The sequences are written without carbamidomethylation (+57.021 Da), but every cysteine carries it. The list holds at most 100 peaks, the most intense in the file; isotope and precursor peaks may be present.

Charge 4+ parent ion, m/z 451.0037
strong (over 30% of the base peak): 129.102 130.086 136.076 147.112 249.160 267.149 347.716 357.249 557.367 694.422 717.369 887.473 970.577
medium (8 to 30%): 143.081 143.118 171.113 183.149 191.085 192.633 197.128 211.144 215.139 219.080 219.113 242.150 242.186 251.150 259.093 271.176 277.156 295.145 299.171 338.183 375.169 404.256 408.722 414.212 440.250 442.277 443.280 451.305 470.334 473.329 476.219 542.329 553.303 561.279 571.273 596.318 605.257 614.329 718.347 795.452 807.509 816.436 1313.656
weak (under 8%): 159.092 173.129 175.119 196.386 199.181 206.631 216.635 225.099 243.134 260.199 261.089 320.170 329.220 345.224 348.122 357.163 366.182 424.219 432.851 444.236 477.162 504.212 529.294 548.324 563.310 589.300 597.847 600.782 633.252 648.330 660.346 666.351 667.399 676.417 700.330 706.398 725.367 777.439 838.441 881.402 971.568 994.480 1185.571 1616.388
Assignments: 147.112: y1; 260.199: y2; 357.249: y3; 470.334: y4; 557.367: y5; 694.422: y6; 347.716: y6(2+); 807.509: y7; 404.256: y7(2+); 970.577: y8; 542.329: y9(2+); 563.310: y14(3+); 242.186: b2; 329.220: b3; 589.300: b5; 718.347: b6; 994.480: b8; 129.102: y1-H2O; 130.086: y1-NH3; 676.417: y6-H2O; 597.847: y10-H2O(2+); 700.330: b6-H2O; 1313.656: b11-H2O; 183.149: LP-CO internal; 191.085: SM-CO internal; 211.144: LP internal; 215.139: EI-CO internal; 219.080: SM internal; 225.099: HS internal; 243.134: EI internal; 249.160: IY-CO internal; 251.150: LH internal; 259.093: EE internal; 261.089: ME internal; 277.156: IY internal; 320.170: LHS-H2O internal; 338.183: LHS internal; 348.122: SME internal; 414.212: YLH internal; 476.219: KSME internal; 477.162: SMEE internal; 136.076: Y immonium
Peptide candidates:
* IKSMEEIYLHSLPIK (0.99)
Modifications: none
Precursor mass error: +0.1 ppm
Bonds covered: 13 of 14
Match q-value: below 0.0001
From protein: Small ribosomal subunit protein uS5 (SMACR_07419, A0A8S8ZMB3)
Location: 60-74
Species: Sordaria macrospora
Precursor neutral mass: 1799.986 Da
Residues whose order the peaks leave open: M4-E5

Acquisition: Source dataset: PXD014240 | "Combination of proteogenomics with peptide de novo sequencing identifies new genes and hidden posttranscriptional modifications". Sample origin: Sordaria macrospora. Sample conditions: strain: R19027 (wild type); genotype: wild type; genome: PRJNA391581; material: mycelium; time: 7 days; medium: BMM liquid medium; method: trypsin digestion, pH 8. Cleaved with trypsin.